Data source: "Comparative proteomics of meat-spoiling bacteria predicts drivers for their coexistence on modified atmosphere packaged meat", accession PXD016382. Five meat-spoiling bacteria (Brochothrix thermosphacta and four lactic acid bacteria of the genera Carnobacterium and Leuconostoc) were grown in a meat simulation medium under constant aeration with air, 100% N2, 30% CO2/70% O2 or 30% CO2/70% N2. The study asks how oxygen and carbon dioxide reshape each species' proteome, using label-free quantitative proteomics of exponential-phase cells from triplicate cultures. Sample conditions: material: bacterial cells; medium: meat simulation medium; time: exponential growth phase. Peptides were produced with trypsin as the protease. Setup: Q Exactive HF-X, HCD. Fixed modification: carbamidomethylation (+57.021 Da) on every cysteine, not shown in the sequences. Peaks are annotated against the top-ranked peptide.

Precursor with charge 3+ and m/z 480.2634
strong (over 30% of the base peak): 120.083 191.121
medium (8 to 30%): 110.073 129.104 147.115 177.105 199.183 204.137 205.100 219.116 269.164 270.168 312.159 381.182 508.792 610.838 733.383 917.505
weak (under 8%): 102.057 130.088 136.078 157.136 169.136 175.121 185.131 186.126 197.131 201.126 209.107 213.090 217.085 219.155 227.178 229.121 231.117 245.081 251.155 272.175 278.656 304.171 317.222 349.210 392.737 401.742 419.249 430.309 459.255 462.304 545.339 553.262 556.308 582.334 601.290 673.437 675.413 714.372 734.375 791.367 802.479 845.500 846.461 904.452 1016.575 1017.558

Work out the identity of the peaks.
147.12 = y1, 204.14 = y2, 317.22 = y3, 430.31 = y4, 545.34 = y5, 673.44 = y6, 802.48 = y7, 401.74 = y7^2, 917.51 = y8, 459.26 = y8^2, 1016.58 = y9, 508.79 = y9^2, 610.84 = y11^2, 219.12 = b2, 129.10 = y1-H2O, 130.09 = y1-NH3, 186.13 = y2-H2O, 392.74 = y7-H2O^2, 191.12 = a2, 177.11 = FG-CO internal, 199.18 = II-CO internal, 201.13 = DI-CO internal, 205.10 = FG internal, 217.09 = DE-CO internal, 227.18 = II internal, 229.12 = DI internal, 245.08 = DE internal, 304.17 = GFV internal, 102.06 = immonium E, 120.08 = immonium F

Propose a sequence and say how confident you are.
AFGFVDEKDIIGK (0.99)

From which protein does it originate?
Signal peptidase I (lepB, A0AAW9KBJ4, Carnobacterium maltaromaticum), residues 154 to 166.

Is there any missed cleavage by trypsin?
1 in total, after K8.

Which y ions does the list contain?
y1, y2, y3, y4, y5, y6, y7, y8, y9 and y11.